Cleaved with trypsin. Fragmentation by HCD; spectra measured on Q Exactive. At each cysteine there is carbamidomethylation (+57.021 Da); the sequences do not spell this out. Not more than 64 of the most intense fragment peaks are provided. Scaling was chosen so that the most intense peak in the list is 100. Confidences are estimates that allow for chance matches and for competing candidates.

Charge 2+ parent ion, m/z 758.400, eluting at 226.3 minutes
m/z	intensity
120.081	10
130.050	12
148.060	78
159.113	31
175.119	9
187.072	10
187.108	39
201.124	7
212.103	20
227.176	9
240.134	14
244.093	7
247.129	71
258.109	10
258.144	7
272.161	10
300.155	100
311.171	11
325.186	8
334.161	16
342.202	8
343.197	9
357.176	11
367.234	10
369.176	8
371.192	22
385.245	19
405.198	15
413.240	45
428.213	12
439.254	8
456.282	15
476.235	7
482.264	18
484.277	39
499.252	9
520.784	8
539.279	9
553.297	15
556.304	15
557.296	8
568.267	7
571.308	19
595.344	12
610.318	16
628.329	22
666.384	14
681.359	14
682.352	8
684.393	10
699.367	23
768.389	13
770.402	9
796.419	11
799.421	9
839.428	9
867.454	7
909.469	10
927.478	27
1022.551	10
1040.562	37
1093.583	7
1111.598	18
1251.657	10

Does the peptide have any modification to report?
No reportable modification.

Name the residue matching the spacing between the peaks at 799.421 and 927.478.
A residue mass of 128.059, that of glutamine (Q), matches the observed gap of 128.057.

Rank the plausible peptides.
ADLLASLDQLAASVE [99%]

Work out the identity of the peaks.
ion	m/z
y1-H2O	130.050
y1	148.060
internal-SV-CO	159.113
b2	187.072
internal-SV	187.108
internal-SL	201.124
internal-LL	227.176
internal-ASV-H2O	240.134
internal-DQ	244.093
y2	247.129
internal-ASV	258.144
a3	272.161
b3	300.155
y3	334.161
internal-DLL	342.202
internal-LAAS	343.197
internal-LDQ	357.176
a4	385.245
y4	405.198
b4	413.240
internal-DQLA	428.213
a5	456.282
y5	476.235
b5	484.277
b6-H2O	553.297
b6	571.308
b7-H2O	666.384
b7	684.393
y7-H2O	699.367
b8	799.421
b9-H2O	909.469
b9	927.478
b10-H2O	1022.551
b10	1040.562
b11-H2O	1093.583
b11	1111.598
b13-H2O	1251.657

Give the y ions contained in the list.
y1, y2, y3, y4 and y5.